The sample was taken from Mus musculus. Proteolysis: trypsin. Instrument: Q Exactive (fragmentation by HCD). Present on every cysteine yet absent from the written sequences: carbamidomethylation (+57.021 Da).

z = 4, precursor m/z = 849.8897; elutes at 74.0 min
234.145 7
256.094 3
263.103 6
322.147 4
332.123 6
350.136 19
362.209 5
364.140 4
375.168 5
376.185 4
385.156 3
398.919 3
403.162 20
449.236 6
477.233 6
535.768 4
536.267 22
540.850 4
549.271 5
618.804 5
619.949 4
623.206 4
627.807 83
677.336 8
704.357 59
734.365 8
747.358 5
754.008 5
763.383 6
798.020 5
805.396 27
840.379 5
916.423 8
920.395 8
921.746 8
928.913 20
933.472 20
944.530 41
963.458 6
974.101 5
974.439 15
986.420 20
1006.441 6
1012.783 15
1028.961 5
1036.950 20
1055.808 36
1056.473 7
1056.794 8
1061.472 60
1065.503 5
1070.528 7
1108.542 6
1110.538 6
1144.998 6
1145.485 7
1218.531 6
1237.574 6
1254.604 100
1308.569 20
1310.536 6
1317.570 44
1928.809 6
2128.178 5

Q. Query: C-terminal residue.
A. Lysine, i.e. K.

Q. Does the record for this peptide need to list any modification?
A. None to report.

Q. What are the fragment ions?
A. y2 = 234.145, y4 = 449.236, y5 = 536.267, y7 = 704.357, y8 = 805.396, y9 = 933.472, y10 = 1070.528, y10++ = 535.768, y12 = 1254.604, y12++ = 627.807, y13++ = 677.336, y14++ = 734.365, y17++ = 928.913, y18++ = 986.420, y19++ = 1036.950, y21++ = 1144.998, y22++ = 1218.531, y24++ = 1317.570, y27+++ = 974.101, y29+++ = 1061.472, b3 = 362.209, b4 = 477.233, y9-NH3 = 916.423, y12-NH3 = 1237.574, y12-H2O++ = 618.804, y16-NH3++ = 840.379, y17-NH3++ = 920.395, y24-H2O++ = 1308.569, internal FD = 263.103, internal FDS-H2O = 332.123, internal FDS = 350.136, internal LFD = 376.185, y27+++ 13C = 974.439

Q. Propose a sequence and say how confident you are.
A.
1. TLFDSAKPTFSETDCNDNVPSHQTPASSQSK	99%

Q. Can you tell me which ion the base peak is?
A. m/z 1254.604 is y12: the last 12 residues (PSHQTPASSQSK), charge 1+.

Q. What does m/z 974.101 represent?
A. You are looking at y27+++ at m/z 974.101, which corresponds to the last 27 residues (SAKPTFSETDCNDNVPSHQTPASSQSK), charge 3+.

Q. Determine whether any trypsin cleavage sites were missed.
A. No site was missed.

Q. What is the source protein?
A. GRB2-associated-binding protein 1 (Gab1, Q9QYY0), residues 199 to 229.